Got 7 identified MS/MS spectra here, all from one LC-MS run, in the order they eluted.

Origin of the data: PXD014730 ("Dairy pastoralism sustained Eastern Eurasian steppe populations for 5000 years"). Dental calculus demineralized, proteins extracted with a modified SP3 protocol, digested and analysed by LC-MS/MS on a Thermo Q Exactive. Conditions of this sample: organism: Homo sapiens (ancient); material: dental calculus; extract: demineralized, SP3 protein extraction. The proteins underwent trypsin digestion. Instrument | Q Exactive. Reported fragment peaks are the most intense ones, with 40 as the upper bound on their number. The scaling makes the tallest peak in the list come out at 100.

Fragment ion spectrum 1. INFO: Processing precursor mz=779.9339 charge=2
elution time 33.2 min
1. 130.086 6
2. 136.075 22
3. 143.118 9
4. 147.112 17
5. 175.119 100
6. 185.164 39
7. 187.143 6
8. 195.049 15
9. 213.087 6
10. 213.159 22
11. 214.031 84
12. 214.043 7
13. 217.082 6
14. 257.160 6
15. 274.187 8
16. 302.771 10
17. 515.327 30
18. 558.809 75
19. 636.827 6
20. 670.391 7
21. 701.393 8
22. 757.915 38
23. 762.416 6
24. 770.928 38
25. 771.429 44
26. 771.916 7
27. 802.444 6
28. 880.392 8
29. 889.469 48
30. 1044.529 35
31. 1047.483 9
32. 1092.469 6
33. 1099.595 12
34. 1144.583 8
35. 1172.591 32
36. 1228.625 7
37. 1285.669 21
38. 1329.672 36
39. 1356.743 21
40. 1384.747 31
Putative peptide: IVTEARSTGEQIVR, probability 0.99
Mods: none
Intensity explained: 70%
Stretches of unproven order: I1-V2, T3-E4, A5-R6, G9-E10
Annotation:
y1 +R	175.119
y2 +V	274.187
y4 +QI	515.327
y6 +GE	701.393
y7 +T	802.444
y8 +S	889.469
y10(2+) +AR	558.809
b2 +IV	213.159
b6	670.391
b10	1044.529
b11 +Q	1172.591
b12 +I	1285.669
b13 +V	1384.747
y2-17	257.160
y10-17	1099.595
y11-17	1228.625
y12-17	1329.672
a2	185.164
a13	1356.743
parent-18(2+)	770.928
parent-18(2+)+i	771.429

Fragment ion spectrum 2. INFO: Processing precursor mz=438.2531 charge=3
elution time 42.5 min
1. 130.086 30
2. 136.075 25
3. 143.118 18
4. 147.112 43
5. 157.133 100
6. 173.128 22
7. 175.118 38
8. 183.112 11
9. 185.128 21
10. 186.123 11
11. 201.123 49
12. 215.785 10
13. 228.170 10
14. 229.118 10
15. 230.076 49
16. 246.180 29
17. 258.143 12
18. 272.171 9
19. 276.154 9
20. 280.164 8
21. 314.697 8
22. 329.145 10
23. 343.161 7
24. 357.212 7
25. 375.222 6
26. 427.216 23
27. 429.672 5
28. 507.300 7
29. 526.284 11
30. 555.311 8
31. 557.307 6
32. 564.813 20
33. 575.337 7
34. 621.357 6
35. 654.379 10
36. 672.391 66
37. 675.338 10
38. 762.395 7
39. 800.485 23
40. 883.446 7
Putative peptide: ALDNVKPSIEVK, probability 0.99
Mods: none
Intensity explained: 75%
Stretches of unproven order: N4-V5, S8-I9
Annotation:
y1 +K	147.112
y2 +V	246.180
y3 +E	375.222
y5 +SI	575.337
y6 +P	672.391
y7 +K	800.485
y9(2+) +NV	507.300
y10(2+) +D	564.813
y11(2+) +L	621.357
b2 +AL	185.128
y1-17	130.086
y2-18	228.170
y3-18	357.212
y6-18	654.379
a2	157.133
SI-28 internal	173.128
SI-18 internal	183.112
SI internal	201.123
LD internal	229.118
DN internal	230.076
DNV internal	329.145
LDN internal	343.161
PSIE internal	427.216
PSIEV internal	526.284

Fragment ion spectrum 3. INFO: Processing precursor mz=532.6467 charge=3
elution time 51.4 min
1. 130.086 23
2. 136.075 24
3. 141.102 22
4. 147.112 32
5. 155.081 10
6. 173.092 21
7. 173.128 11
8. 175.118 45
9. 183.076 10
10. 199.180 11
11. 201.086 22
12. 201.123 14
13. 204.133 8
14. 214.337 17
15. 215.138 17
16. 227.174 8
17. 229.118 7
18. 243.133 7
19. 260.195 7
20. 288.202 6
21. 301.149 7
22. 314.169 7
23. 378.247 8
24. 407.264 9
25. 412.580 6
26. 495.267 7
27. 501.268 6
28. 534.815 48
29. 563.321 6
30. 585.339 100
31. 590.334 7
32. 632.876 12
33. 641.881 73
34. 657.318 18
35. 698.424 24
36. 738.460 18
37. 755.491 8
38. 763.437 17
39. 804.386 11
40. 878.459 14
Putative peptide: EAILTGQQPLLTRR, probability 0.90
Mods: none
Intensity explained: 59%
Stretches of unproven order: E1-A2, G6-Q8, P9-R13
Annotation:
y1 +R	175.118
y6	755.491
y6(2+)	378.247
y9(2+) +GQQ	534.815
y10(2+) +T	585.339
y11(2+) +L	641.881
y12(2+) +I	698.424
b2 +EA	201.086
b3 +I	314.169
y6-17	738.460
y11-18(2+)	632.876
b2-18	183.076
a2	173.092
IL-28 internal	199.180
LT internal	215.138
IL internal	227.174

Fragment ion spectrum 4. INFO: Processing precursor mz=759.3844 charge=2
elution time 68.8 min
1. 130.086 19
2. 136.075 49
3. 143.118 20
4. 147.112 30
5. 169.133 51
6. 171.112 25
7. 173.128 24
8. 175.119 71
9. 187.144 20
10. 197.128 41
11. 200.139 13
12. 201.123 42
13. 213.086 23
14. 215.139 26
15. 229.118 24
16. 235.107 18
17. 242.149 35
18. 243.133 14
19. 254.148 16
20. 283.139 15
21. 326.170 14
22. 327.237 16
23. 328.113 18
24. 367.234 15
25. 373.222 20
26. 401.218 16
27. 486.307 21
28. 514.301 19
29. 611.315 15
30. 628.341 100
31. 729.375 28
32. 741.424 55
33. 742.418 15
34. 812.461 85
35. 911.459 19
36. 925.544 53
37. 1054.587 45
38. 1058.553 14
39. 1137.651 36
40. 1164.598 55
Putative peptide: GGDSFEIALPEQVR, probability 0.90
Mods: none
Intensity explained: 34%
Stretches of unproven order: G1-F5, P10-V13
Annotation:
y1 +R	175.119
y5	628.341
y6 +L	741.424
y7 +A	812.461
y8 +I	925.544
y9 +E	1054.587
y5-17	611.315

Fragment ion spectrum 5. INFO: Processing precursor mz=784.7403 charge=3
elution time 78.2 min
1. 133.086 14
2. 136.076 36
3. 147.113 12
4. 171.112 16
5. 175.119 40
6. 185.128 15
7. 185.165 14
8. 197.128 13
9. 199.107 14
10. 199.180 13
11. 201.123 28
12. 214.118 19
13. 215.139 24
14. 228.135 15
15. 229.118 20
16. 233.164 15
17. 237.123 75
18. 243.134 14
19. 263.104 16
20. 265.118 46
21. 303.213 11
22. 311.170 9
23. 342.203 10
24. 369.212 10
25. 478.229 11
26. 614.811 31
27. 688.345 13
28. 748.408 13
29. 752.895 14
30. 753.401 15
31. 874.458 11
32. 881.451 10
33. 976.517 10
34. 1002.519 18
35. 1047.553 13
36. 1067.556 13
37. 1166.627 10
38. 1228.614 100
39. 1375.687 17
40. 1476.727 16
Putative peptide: TYVNITALTFPEGAEAEIEKR, probability 0.99
Mods: none
Intensity explained: 66%
Stretches of unproven order: T1-Y2, V3-N4, T6-L8, P11-E12, G13-A14, E15-E19
Annotation:
y1 +R	175.119
y2 +K	303.213
y7	874.458
y9 +GA	1002.519
y11 +PE	1228.614
y11(2+)	614.811
y12 +F	1375.687
y12(2+)	688.345
y13 +T	1476.727
y16(2+) +TAL	881.451
b2 +TY	265.118
b4 +VN	478.229
a2	237.123
AL internal	185.128
IT-18 internal	197.128
VN internal	214.118
IT internal	215.139
NI internal	228.135
EI internal	243.134
imm(Y)	136.076

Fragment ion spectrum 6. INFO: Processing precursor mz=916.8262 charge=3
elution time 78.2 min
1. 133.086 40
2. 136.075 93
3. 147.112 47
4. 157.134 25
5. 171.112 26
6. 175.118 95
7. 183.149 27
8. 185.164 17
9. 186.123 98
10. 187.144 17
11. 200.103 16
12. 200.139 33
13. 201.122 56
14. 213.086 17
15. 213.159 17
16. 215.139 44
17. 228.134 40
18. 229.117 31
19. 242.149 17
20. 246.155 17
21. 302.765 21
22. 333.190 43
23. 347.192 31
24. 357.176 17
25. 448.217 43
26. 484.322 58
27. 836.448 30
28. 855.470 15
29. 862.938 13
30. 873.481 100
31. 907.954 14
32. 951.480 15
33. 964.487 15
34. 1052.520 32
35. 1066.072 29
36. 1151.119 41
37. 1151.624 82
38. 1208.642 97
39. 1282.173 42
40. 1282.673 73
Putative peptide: GKFDGLAVRVPTPTGSLTDLTFQAEK, probability 0.90
Mods: none
Intensity explained: 46%
Stretches of unproven order: G1-K2, G5-L6, A7-L17, L20-Q23, A24-E25
Annotation:
y1 +K	147.112
y3 +AE	347.192
y7	836.448
y8 +D	951.480
y9 +T	1052.520
y20(2+)	1066.072
y22(2+) +GL	1151.119
y23(2+) +D	1208.642
y24(2+) +F	1282.173
b2 +GK	186.123
b3 +F	333.190
b4 +D	448.217
GLA internal	242.149
DGLA internal	357.176
y22(2+)+i	1151.624
y24(2+)+i	1282.673

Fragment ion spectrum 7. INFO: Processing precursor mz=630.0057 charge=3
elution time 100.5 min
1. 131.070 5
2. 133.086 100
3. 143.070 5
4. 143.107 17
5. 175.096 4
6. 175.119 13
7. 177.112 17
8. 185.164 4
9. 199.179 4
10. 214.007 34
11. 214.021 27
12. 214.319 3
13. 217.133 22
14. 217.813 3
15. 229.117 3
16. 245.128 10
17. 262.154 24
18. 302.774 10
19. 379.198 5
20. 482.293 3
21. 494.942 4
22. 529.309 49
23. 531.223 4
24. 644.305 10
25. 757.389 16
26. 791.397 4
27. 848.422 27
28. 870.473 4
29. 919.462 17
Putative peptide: LC[Carbamidomethyl]DAALLLVAGFDPVSAR, probability 0.98
Mods: carbamidomethylation on C2
Intensity explained: 32%
Stretches of unproven order: L1-A5, F12-D13, P14-A17
Annotation:
y1 +R	175.119
y5	529.309
y7 +FD	791.397
y8 +G	848.422
y9 +A	919.462
b5	531.223
b6 +L	644.305
b7 +L	757.389
b8 +L	870.473